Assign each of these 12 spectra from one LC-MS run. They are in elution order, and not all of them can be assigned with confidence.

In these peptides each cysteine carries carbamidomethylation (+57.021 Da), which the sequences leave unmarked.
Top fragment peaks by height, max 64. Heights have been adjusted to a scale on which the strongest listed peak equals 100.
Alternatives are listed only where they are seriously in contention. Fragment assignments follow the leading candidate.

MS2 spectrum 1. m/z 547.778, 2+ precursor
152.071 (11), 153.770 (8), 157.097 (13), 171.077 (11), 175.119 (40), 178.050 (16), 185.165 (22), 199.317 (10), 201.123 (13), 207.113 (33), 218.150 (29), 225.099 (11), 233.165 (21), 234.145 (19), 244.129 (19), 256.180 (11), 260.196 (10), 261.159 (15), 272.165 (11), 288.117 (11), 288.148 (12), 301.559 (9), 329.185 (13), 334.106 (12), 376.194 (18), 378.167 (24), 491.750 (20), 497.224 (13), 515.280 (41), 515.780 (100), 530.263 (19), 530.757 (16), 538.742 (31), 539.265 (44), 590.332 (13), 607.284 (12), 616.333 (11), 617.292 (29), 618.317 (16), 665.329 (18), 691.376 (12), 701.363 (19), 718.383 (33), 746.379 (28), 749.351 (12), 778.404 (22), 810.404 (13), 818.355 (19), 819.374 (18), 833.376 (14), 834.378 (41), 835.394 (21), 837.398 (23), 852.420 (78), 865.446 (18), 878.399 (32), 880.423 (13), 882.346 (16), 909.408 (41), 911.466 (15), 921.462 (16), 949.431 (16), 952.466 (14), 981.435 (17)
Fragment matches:
ion	m/z
y1 +R	175.119
y5	590.332
y6 +T	691.376
y7 +S	778.404
y8 +S	865.446
y9 +S	952.466
b9	819.374
precursor-NH3++	539.265
Leading candidate: AASSSTSLNTR
Match probability: 0.85
PTMs: none
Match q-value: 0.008
Order not shown by the fragments: S7-N9

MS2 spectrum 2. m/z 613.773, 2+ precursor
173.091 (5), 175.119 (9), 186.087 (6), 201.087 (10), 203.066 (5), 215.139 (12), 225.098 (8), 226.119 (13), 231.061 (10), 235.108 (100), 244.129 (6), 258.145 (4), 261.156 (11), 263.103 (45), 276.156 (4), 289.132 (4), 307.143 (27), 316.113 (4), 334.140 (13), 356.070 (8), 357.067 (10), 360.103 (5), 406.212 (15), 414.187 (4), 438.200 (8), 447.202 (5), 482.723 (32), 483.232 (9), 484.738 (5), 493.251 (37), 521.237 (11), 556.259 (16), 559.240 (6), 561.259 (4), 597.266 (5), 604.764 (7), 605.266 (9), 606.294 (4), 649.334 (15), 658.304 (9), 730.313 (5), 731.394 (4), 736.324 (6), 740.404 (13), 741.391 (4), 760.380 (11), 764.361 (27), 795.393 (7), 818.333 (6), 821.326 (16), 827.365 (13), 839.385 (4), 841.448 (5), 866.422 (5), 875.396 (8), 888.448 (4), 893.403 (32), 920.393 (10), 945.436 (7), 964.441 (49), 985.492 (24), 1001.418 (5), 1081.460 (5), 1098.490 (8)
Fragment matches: no assignments
Leading candidate: unknown

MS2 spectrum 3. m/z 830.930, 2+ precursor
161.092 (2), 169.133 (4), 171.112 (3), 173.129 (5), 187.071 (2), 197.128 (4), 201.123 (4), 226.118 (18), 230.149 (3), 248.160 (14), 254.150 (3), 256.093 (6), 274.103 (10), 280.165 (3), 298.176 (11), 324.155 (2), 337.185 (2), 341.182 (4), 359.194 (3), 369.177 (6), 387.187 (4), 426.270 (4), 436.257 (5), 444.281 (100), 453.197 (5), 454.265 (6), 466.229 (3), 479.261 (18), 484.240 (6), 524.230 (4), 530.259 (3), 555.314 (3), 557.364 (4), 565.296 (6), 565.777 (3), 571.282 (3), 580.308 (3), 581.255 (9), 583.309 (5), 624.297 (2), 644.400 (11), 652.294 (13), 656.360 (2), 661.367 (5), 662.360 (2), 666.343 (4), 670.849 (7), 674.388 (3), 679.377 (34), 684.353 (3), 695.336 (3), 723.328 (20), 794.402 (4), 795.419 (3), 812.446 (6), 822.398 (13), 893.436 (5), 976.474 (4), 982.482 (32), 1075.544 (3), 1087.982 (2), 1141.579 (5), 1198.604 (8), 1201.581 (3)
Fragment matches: no assignments
Leading candidate: no peptide assigned

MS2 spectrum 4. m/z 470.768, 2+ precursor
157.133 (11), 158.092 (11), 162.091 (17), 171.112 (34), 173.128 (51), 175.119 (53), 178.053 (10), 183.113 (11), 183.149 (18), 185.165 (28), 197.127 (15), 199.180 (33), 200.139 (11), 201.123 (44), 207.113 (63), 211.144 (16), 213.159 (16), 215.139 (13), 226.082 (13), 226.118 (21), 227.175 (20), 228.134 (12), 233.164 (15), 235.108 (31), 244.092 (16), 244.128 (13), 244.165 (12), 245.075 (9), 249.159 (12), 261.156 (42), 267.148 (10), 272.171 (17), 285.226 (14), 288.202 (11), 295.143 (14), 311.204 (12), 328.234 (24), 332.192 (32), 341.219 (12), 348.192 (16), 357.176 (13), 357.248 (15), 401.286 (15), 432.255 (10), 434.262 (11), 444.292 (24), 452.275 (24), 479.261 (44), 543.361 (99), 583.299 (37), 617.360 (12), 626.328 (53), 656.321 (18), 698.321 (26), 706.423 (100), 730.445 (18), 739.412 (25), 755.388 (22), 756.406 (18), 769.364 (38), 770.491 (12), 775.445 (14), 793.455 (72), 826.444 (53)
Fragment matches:
ion	m/z
y1 +R	175.119
y2 +L	288.202
y3 +I	401.286
y5 +AA	543.361
y6 +Y	706.423
y7 +S	793.455
b2 +FS	235.108
y1-NH3	158.092
y7-H2O	775.445
a2	207.113
Leading candidate: FSYAAILR
Match probability: 0.90
PTMs: none
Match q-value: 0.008
Order not shown by the fragments: none

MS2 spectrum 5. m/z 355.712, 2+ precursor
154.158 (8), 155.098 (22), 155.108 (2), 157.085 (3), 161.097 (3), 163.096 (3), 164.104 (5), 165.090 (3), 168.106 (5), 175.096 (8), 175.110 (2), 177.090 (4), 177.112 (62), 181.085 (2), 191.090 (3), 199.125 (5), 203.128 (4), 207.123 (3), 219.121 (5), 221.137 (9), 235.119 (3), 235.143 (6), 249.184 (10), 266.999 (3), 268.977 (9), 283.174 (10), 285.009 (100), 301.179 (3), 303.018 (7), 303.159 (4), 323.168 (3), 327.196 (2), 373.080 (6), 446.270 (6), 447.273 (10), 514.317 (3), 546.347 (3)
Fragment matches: no assignments
Leading candidate: unassigned

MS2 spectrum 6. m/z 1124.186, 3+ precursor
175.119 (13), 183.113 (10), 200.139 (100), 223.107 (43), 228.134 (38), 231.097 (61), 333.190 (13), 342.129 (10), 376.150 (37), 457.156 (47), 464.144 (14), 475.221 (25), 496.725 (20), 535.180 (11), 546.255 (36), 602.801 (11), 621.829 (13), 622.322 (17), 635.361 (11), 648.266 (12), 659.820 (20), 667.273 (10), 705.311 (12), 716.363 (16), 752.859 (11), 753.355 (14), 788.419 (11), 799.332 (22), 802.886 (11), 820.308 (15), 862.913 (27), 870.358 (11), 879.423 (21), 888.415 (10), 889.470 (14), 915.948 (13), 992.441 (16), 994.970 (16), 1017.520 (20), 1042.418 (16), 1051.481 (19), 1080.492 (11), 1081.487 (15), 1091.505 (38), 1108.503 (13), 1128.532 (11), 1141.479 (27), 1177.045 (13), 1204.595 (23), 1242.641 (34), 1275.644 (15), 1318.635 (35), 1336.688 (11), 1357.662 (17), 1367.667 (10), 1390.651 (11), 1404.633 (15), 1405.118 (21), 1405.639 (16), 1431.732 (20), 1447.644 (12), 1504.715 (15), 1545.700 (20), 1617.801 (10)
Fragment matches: no assignments
Leading candidate: not identified

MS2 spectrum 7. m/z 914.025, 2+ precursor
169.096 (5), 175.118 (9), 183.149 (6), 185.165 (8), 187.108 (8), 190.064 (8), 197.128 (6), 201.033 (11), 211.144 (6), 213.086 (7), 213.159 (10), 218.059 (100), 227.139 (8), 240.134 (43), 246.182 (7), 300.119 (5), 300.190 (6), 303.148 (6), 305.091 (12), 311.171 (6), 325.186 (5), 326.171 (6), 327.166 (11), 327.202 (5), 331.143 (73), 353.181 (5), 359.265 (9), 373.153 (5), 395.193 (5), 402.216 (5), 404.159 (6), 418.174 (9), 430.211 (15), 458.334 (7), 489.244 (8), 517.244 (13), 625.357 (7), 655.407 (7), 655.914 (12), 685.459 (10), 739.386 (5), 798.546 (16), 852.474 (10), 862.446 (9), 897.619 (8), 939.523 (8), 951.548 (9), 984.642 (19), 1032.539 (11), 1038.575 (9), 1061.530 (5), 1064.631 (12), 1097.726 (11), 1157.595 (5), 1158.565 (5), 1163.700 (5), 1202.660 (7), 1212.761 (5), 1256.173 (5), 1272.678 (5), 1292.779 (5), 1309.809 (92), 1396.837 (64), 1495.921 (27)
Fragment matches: no assignments
Leading candidate: no peptide assigned

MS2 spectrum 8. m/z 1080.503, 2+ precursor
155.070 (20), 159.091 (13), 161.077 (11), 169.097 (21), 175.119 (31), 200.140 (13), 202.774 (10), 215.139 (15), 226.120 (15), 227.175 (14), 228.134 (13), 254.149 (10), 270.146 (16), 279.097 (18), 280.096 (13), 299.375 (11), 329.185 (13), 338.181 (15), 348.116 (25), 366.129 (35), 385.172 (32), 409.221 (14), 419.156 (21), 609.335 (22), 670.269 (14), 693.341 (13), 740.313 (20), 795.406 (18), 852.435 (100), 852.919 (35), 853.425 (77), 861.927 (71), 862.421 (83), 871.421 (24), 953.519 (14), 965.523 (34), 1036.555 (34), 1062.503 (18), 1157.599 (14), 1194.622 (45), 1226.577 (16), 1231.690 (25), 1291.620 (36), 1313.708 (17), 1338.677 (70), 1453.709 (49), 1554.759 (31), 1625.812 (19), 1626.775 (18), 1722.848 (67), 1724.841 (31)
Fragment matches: no assignments
Leading candidate: no reliable match

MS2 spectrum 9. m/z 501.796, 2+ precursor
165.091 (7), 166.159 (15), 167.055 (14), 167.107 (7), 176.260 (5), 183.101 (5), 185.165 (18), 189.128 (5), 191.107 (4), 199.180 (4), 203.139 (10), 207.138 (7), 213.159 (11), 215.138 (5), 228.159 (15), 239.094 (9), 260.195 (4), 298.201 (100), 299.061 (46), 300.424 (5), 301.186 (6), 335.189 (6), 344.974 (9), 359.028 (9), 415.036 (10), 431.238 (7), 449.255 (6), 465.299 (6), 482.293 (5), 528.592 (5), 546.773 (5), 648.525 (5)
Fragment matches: no assignments
Leading candidate: unidentified

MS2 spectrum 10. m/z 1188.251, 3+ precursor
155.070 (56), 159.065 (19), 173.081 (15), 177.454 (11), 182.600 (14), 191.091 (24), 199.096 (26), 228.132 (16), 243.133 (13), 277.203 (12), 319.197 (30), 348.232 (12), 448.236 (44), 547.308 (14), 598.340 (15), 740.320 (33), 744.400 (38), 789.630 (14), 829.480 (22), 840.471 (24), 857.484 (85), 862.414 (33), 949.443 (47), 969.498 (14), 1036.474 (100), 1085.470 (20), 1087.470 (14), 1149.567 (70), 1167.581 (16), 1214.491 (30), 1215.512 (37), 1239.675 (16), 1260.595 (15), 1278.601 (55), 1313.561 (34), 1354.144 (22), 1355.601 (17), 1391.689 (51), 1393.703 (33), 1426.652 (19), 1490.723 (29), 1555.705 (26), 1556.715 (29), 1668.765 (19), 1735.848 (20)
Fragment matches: no assignments
Leading candidate: no reliable match

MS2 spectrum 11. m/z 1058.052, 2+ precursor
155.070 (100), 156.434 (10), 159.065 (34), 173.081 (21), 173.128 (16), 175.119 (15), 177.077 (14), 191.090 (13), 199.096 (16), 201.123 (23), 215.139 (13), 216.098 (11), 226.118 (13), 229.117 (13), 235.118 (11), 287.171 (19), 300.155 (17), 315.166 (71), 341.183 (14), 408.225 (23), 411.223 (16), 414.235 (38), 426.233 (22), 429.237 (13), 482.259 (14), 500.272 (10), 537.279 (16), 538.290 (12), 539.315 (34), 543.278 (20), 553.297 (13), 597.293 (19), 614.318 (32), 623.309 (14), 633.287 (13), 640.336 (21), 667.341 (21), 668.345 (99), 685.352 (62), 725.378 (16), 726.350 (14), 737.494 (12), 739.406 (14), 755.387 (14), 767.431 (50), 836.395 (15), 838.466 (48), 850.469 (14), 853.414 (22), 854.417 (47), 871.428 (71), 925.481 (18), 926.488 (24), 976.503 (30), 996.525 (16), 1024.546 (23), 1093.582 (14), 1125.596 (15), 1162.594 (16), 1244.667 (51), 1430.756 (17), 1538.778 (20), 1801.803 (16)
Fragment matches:
ion	m/z
y13	1244.667
y14 +W	1430.756
b3 +NSL	315.166
b4 +V	414.235
b5 +E	543.278
b6 +A	614.318
b7 +A	685.352
b8 +W	871.428
b15	1538.778
y2-H2O	215.139
b6-NH3	597.293
b7-H2O	667.341
b8-H2O	853.414
b8-NH3	854.417
a3	287.171
internal GSA	216.098
internal VEA	300.155
internal PLGSA	426.233
internal SLVE	429.237
internal PLGSAI	539.315
Leading candidate: NSLVEAAWPLGSAIEVASSLT
Match probability: 0.90
PTMs: none
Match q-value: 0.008
Order not shown by the fragments: N1-L3, P9-E15, V16-T21

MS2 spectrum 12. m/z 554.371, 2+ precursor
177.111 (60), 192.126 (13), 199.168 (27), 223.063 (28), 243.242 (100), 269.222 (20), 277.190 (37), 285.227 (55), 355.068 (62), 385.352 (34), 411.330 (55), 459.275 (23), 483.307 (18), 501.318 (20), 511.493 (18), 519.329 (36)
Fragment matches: no assignments
Leading candidate: none found

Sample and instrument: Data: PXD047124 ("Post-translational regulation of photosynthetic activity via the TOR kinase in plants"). Sampled organism(s): Nicotiana benthamiana. Agroinfiltrated leaves; biotin-labelled proteins enriched on streptavidin beads, or GFP-fusions immunoprecipitated with anti-GFP nanobody beads; on-bead or S-trap trypsin digestion; C18 nanoLC, Q Exactive Plus positive mode, top-10 DDA. Sample details: material: leaf; treatment: biotin labelling; extract: streptavidin enrichment of biotinylated proteins. Proteins were subjected to digestion with trypsin. Fragmentation | HCD.